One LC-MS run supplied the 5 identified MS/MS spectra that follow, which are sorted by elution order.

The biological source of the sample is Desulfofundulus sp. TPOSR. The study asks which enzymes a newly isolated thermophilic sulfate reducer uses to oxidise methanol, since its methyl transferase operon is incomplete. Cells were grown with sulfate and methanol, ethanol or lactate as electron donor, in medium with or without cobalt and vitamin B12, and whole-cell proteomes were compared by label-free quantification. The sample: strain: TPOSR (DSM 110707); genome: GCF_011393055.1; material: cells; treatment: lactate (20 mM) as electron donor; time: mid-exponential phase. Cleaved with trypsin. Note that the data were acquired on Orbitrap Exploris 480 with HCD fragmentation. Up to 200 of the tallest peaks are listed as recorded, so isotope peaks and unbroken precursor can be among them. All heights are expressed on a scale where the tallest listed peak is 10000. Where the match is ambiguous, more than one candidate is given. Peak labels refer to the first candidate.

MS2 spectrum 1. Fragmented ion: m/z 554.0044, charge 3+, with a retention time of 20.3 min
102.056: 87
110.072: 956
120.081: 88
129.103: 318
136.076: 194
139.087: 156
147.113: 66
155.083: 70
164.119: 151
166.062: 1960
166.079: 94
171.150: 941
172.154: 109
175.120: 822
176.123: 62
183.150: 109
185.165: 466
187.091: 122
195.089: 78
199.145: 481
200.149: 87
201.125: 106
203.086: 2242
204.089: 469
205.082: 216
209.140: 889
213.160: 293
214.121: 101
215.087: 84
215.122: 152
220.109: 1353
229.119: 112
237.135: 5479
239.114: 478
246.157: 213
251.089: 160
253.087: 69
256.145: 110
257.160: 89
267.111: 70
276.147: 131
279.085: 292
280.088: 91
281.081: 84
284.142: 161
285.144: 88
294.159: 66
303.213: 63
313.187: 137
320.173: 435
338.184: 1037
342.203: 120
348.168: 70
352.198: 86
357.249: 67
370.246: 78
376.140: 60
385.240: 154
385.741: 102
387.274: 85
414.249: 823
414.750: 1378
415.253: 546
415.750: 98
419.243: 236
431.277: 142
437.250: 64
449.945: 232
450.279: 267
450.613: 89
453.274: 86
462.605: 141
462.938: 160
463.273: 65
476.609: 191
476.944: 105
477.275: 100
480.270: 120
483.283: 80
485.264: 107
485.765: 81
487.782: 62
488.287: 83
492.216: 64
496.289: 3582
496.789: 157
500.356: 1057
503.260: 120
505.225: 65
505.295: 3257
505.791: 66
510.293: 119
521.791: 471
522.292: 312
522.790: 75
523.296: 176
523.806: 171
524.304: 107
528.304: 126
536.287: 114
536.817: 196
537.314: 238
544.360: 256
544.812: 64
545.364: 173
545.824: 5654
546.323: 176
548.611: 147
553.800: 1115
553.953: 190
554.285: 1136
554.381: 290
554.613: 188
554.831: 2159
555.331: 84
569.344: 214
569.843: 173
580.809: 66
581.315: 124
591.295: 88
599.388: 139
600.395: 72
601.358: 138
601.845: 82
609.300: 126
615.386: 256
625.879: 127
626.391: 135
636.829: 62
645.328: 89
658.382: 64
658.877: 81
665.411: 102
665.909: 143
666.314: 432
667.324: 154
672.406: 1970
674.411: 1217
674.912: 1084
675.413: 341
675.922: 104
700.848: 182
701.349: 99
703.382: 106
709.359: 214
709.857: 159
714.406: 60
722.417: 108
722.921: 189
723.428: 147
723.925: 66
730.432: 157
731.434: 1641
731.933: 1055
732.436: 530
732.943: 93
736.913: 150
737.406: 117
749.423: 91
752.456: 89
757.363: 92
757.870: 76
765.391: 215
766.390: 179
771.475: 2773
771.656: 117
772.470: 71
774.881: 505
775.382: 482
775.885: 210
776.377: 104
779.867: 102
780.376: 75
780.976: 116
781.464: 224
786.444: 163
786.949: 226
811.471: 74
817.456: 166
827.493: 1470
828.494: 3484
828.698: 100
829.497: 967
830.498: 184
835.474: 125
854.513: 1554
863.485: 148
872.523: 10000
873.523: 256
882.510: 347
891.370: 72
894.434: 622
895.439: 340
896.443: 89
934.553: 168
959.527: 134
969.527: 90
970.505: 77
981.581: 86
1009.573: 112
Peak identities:
y1 147.113
y3 357.249
y6 599.388
y7 714.406
y8 827.493
y8^2 414.249
y11^2 569.344
y12^2 625.879
y13^2 674.411
y13^3 449.945
y14^2 731.434
y15^2 780.976
b2 199.145
b3 313.187
y1-H2O 129.103
y13-H2O^2 665.411
y13-NH3^2 665.909
y14-H2O^2 722.417
y14-NH3^2 722.921
a2 171.150
prec^2 830.498
a2 iso1 172.154
b2 iso1 200.149
y13^3 iso1 450.279
y13^3 iso2 450.613
y11^2 iso1 569.843
y6 iso1 600.395
y13^2 iso1 674.912
y13^2 iso2 675.413
y14-NH3^2 iso1 723.428
y14-NH3^2 iso2 723.925
y14^2 iso1 731.933
y14^2 iso2 732.436
y14^2 iso3 732.943
Candidates, best first:
1) VVNPLGRPLDGKGPIK (prob. 90%)
Formula: C75H130N22O20
Calculated mass: 1658.9832 Da
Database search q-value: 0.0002
From protein: ATP synthase subunit alpha (atpA, A0A1M6HP06)
Protein positions: 111-126
Observed mass: 1658.991 Da
Order taken from the database: G6-P8, G11-G13, P14-I15
Looks chimeric with: VHTVGDILVR (2+), giving y1 175.120, b2 237.135, b3 338.184, y3 387.274, b4 437.250, y4 500.356, b6 609.300, y5 615.386, y6 672.406, y7 771.475, b8 835.474, y8 872.523

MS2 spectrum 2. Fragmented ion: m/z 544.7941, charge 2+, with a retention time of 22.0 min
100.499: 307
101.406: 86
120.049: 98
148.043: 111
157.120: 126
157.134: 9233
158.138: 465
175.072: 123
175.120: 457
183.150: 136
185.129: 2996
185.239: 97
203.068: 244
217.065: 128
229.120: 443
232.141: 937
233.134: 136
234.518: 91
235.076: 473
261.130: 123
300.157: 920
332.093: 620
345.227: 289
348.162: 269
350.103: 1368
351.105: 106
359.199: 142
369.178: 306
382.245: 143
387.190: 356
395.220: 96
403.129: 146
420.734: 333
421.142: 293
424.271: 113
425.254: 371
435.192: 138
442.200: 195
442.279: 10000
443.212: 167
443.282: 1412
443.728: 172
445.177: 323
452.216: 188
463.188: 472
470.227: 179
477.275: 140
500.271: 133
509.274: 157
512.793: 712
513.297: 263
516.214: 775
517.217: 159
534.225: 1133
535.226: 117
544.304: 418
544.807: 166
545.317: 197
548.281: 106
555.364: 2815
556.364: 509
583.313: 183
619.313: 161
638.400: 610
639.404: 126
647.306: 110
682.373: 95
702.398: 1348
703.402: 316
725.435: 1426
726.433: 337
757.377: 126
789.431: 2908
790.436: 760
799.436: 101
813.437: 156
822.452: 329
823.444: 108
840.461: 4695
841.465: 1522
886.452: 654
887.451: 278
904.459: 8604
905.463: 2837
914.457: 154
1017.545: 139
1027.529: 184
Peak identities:
y1 175.120
y2 232.141
y3 345.227
y4 442.279
y5 555.364
y6 702.398
y7 789.431
y7^2 395.220
y8 904.459
y9 1017.545
y9^2 509.274
b2 185.129
b3 300.157
b4 387.190
b5 534.225
b6 647.306
y4-H2O 424.271
y4-NH3 425.254
y6-CH4SO 638.400
y7-CH4SO 725.435
y8-CH4SO 840.461
y8-H2O 886.452
y8-H2O^2 443.728
y9-CH4SO^2 477.275
y9-H2O^2 500.271
b4-H2O 369.178
b5-CH4SO 470.227
b5-H2O 516.214
b6-CH4SO 583.313
a2 157.134
a6 619.313
prec-CH4SO^2 512.793
internal DS-CO 175.072
internal DS 203.068
internal SM[Oxidation]-H2O 217.065
internal ID 229.120
internal M[Oxidation]I-CO 233.134
internal SM[Oxidation] 235.076
internal M[Oxidation]I 261.130
internal DSM[Oxidation]-H2O 332.093
internal SM[Oxidation]I 348.162
internal DSM[Oxidation] 350.103
internal IDSM[Oxidation] 463.188
a2 iso1 158.138
internal DSM[Oxidation] iso1 351.105
y4 iso1 443.282
prec-CH4SO^2 iso1 513.297
b5-H2O iso1 517.217
b5 iso1 535.226
y5 iso1 556.364
y6-CH4SO iso1 639.404
y6 iso1 703.402
y7-CH4SO iso1 726.433
y7 iso1 790.436
y8-CH4SO iso1 841.465
y8-H2O iso1 887.451
y8 iso1 905.463
Candidates, best first:
1) AIDSM[Oxidation]IPIGR (prob. 99%)
Formula: C46H81N13O15S
Calculated mass: 1087.5696 Da
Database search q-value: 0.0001
Observed mass: 1087.574 Da
Order taken from the database: none

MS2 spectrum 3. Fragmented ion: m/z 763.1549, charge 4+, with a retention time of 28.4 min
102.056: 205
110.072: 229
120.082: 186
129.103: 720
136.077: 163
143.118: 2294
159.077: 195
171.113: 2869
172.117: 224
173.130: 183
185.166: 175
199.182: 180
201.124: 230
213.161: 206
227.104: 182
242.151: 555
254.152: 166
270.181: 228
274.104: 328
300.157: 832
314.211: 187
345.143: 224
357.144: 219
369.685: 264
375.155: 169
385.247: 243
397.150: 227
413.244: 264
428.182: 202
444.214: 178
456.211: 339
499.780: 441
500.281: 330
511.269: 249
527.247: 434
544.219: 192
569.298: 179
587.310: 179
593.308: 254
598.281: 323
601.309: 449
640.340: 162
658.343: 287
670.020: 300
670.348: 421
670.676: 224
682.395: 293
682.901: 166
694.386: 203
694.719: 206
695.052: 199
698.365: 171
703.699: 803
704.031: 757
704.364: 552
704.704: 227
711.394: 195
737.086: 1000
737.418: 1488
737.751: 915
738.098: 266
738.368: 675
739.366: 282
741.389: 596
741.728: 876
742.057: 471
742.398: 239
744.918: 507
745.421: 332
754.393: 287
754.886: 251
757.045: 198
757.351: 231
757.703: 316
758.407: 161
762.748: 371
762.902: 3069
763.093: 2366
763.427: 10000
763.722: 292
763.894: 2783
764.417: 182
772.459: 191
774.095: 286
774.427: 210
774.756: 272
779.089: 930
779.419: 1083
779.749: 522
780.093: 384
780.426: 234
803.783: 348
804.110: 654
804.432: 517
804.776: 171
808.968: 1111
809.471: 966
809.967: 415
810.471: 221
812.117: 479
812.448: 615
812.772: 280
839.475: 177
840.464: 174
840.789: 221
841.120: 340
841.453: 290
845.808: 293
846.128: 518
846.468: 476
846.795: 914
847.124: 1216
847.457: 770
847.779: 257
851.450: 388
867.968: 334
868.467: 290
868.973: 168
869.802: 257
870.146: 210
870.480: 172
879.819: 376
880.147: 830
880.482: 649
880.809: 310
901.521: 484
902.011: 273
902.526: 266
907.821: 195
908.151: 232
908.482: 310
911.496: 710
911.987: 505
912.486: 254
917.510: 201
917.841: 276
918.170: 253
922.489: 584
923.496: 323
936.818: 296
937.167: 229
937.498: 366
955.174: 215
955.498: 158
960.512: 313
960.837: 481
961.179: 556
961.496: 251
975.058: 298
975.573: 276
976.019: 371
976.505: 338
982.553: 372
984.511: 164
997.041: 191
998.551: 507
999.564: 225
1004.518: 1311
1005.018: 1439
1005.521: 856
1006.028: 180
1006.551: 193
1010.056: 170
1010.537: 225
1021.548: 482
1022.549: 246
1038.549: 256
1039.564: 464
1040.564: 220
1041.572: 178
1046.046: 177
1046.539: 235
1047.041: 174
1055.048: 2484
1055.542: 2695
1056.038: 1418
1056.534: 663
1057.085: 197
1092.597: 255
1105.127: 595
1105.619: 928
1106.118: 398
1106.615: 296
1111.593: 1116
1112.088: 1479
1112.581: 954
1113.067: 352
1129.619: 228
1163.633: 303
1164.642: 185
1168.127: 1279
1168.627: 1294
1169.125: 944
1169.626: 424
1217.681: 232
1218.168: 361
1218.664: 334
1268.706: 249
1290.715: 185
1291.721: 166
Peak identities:
y5 601.309
y6 738.368
y6^2 369.685
y7 851.450
y8 922.489
y9 1021.548
y10 1092.597
y11 1163.633
y17^2 867.968
y18^2 911.496
y19^2 976.019
y20^2 1004.518
y20^3 670.020
y21^2 1055.048
y21^3 703.699
y22^2 1111.593
y22^3 741.389
y23^2 1168.127
y23^3 779.089
y24^2 1217.681
y24^3 812.117
y27^3 907.821
y28^3 936.818
y29^3 960.512
b2 171.113
b3 242.151
b5 444.214
y21-H2O^2 1046.046
b7-H2O 598.281
a2 143.118
internal AS 159.077
internal TV-CO 173.130
internal VL-CO 185.166
internal TV 201.124
internal VL 213.161
internal ASD 274.104
internal EVA 300.157
internal TVL 314.211
internal AASD 345.143
internal SDAT 375.155
internal ATVL 385.247
E immonium 102.056
H immonium 110.072
b2 iso1 172.117
y21^3 iso1 704.031
y21^3 iso2 704.364
y21^3 iso3 704.704
y6 iso1 739.366
y22^3 iso1 741.728
y22^3 iso2 742.057
y22^3 iso3 742.398
y23^3 iso1 779.419
y23^3 iso2 779.749
y24^3 iso1 812.448
y17^2 iso1 868.467
y17^2 iso2 868.973
y27^3 iso1 908.151
y27^3 iso2 908.482
y8 iso1 923.496
y29^3 iso1 960.837
y29^3 iso2 961.179
y20^2 iso1 1005.018
y20^2 iso2 1005.521
y20^2 iso3 1006.028
y9 iso1 1022.549
y21-H2O^2 iso1 1046.539
y21-H2O^2 iso2 1047.041
y21^2 iso1 1055.542
y21^2 iso2 1056.038
y21^2 iso3 1056.534
y22^2 iso1 1112.088
y22^2 iso2 1112.581
y11 iso1 1164.642
y23^2 iso1 1168.627
y23^2 iso2 1169.125
y23^2 iso3 1169.626
Candidates, best first:
1) VAASDATVLITGESGTGKEVAAVAIHQNSPR (prob. 99%)
Formula: C129H217N39O46
Calculated mass: 3048.5840 Da
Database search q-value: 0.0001
From protein: Stage 0 sporulation protein A homolog (SAMN02745219_00277, A0A1M6B257)
Protein positions: 158-188
Observed mass: 3048.590 Da
Order taken from the database: V1-A2, A6-T7, G15-V20, Q27-R31

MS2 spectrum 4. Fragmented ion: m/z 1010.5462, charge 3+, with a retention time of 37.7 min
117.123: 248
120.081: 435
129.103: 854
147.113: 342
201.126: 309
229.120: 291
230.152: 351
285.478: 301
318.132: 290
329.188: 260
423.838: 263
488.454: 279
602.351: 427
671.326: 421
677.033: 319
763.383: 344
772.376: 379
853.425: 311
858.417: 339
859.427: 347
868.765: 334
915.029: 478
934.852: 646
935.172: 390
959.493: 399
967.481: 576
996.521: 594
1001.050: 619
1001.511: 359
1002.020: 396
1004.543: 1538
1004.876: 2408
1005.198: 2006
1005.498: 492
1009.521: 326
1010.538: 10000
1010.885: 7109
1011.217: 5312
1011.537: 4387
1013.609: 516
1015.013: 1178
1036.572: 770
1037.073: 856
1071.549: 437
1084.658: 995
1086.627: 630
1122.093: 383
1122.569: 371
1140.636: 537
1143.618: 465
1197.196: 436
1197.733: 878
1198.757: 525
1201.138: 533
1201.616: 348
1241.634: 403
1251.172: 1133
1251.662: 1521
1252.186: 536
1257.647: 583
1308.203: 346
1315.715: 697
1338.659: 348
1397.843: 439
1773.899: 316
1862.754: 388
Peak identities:
y1 147.113
y5 602.351
y9 1013.609
y10 1084.658
y11 1197.733
y13 1397.843
y18^2 915.029
y20^2 1001.050
y21^2 1036.572
y23^2 1143.618
y25^2 1251.172
b2 229.120
b8 859.427
y1-H2O 129.103
b14-H2O^2 671.326
b16-H2O^2 772.376
b18-H2O^2 858.417
a2 201.126
prec-H2O^3 1004.543
prec^3 1010.538
prec-H2O^3 iso1 1004.876
y21^2 iso1 1037.073
Candidates, best first:
1) EVATKTNDVAGDGTTTATVLAQAIVREGLK (prob. 90%)
Formula: C128H221N37O47
Calculated mass: 3028.6041 Da
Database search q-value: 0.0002
Observed mass: 3028.617 Da
Order taken from the database: E1-V2, A3-K5, T6-N7, G11-D12, G13-A17, T18-V19, Q22-V25, R26-L29

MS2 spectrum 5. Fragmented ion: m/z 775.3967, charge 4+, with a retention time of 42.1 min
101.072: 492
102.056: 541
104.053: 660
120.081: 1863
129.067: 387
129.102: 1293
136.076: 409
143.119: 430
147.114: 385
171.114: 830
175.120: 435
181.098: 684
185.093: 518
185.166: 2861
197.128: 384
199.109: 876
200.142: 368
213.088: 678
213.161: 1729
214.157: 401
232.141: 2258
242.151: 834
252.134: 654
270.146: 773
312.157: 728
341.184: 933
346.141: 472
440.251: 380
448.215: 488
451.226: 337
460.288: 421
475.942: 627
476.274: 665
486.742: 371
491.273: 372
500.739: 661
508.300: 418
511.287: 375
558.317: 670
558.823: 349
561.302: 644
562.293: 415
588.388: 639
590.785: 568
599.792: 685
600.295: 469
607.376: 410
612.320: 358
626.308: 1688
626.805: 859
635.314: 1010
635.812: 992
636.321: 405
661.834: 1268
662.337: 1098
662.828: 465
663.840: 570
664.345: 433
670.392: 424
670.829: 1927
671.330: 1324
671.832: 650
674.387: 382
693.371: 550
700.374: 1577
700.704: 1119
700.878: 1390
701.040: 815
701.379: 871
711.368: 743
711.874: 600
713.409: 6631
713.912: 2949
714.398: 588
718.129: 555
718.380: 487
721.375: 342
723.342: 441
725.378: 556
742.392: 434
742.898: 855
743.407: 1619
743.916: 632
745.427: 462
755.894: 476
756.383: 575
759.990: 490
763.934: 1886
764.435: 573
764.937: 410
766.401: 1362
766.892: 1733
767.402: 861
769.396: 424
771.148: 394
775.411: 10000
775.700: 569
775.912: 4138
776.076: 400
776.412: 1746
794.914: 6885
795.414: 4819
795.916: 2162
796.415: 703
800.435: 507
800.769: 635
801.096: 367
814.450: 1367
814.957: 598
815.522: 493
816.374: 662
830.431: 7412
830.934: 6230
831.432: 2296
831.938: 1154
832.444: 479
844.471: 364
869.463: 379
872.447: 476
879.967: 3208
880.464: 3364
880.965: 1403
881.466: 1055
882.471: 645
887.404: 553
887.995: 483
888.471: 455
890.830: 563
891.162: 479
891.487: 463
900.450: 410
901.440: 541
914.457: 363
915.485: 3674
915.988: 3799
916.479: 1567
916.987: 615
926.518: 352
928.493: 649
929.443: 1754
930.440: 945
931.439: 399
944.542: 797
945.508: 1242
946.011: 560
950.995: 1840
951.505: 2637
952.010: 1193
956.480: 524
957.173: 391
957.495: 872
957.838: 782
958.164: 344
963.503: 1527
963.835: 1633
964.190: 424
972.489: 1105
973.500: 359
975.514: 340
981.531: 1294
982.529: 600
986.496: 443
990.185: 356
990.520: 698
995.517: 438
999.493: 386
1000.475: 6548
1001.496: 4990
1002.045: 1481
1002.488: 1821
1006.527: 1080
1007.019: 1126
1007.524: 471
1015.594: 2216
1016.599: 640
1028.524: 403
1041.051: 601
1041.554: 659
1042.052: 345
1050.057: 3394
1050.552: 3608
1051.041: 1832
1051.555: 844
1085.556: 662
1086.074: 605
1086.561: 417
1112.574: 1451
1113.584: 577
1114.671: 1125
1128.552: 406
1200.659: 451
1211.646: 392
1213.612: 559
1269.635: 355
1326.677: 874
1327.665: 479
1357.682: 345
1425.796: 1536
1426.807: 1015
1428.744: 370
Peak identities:
y1 175.120
y2 232.141
y4 448.215
y5 561.302
y6 674.387
y7 745.427
y10^2 558.317
y14^2 766.401
y15^2 794.914
y16^2 830.431
y17^2 879.967
y18^2 915.485
y19^2 950.995
y21^2 1050.057
y21^3 700.374
y29^3 995.517
b9 929.443
b10 1000.475
b10^2 500.739
b12^2 599.792
b13^2 635.314
b14^2 670.829
b16^2 755.894
b29^3 956.480
y11-NH3 1213.612
y21-H2O^2 1041.051
b12-H2O^2 590.785
b13-H2O^2 626.308
b14-H2O^2 661.834
b15-H2O^2 711.368
a9 901.440
prec-NH3^4 771.148
internal AG-CO 101.072
internal AG 129.067
internal AV-CO 143.119
internal AV 171.114
internal PT-H2O 181.098
internal PT 199.109
internal AAV 242.151
internal APT-H2O 252.134
internal APT 270.146
internal APTA 341.184
internal PTAAV 440.251
internal PTAAVA 511.287
E immonium 102.056
M immonium 104.053
y10^2 iso1 558.823
b12^2 iso1 600.295
b13-H2O^2 iso1 626.805
b13^2 iso1 635.812
b14-H2O^2 iso1 662.337
b14^2 iso1 671.330
b14^2 iso2 671.832
y21^3 iso1 700.704
y21^3 iso2 701.040
y21^3 iso3 701.379
b15-H2O^2 iso1 711.874
y15^2 iso1 795.414
y15^2 iso2 795.916
y15^2 iso3 796.415
y16^2 iso1 830.934
y16^2 iso2 831.432
y16^2 iso3 831.938
y17^2 iso1 880.464
y17^2 iso2 880.965
y17^2 iso3 881.466
y18^2 iso1 915.988
b9 iso1 930.440
b9 iso2 931.439
y19^2 iso1 951.505
y19^2 iso2 952.010
y21-H2O^2 iso1 1041.554
y21-H2O^2 iso2 1042.052
y21^2 iso1 1050.552
Candidates, best first:
1) GGPGMREMLAPTAAVAGMGLDRDVALLTDGR (prob. 99%)
Formula: C129H220N40O42S3
Calculated mass: 3097.5471 Da
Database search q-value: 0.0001
From protein: Dihydroxy-acid dehydratase (ilvD, A0A1M6E5L9)
Protein positions: 436-466
Observed mass: 3097.558 Da
Order taken from the database: P3-L9, P11-T12, M18-D21, R22-V24, T28-D29
Looks chimeric with: VLAETRPDVMVDFTTPDVVAENIKTALR (4+), giving b2 213.161, y4 460.288, y5 588.388, b6 670.392, b8 882.471, y9 1015.594, y10 1114.671, b11 1211.646, b12 1326.677